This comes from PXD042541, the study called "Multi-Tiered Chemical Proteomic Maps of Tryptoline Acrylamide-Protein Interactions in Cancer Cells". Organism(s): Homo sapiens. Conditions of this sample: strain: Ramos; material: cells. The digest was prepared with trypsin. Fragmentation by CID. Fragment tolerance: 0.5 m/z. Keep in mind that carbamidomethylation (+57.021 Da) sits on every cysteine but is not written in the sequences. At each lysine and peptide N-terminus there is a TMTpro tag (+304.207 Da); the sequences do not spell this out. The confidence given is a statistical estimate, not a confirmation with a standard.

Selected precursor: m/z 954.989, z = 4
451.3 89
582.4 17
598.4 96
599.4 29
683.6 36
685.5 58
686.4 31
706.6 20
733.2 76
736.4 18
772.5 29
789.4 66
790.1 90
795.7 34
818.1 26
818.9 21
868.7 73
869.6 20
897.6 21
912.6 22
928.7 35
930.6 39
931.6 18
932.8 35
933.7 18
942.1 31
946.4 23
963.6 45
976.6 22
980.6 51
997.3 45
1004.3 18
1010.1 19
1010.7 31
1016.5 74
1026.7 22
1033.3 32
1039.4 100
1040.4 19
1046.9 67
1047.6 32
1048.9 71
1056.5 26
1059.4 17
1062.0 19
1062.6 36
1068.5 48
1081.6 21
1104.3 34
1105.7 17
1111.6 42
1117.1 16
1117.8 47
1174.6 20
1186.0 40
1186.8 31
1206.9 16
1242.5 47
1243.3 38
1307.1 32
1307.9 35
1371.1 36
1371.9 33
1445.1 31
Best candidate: EESFRDPAEVLGTGAEVDYLEQFGTSSFK [confident]
PTMs: only the fixed ones; Molecular formula: C158[13C]14H260N36[15N]4O57; Calculated monoisotopic mass: 3815.9027 Da; Bond coverage: 18 of 28; Organism: Homo sapiens
Peak assignments: 598.4 (y2); 451.3 (y1); 733.2 (b10²⁺); 868.7 (b13²⁺); 1046.9 (b17²⁺); 685.5 (y3); 1068.5 (b6); 1242.5 (b20²⁺); 997.3 (b16²⁺); 1186.0 (b19²⁺); 930.6 (y6); 683.6 (b9²⁺); 1371.1 (b22²⁺); 932.8 (b15²⁺); 1104.3 (b18²⁺); 1307.1 (b21²⁺); 686.4 (y3 13C); 599.4 (y2 13C); 772.5 (y4); 818.1 (b12²⁺); 912.6 (y6-H2O); 931.6 (y6 13C)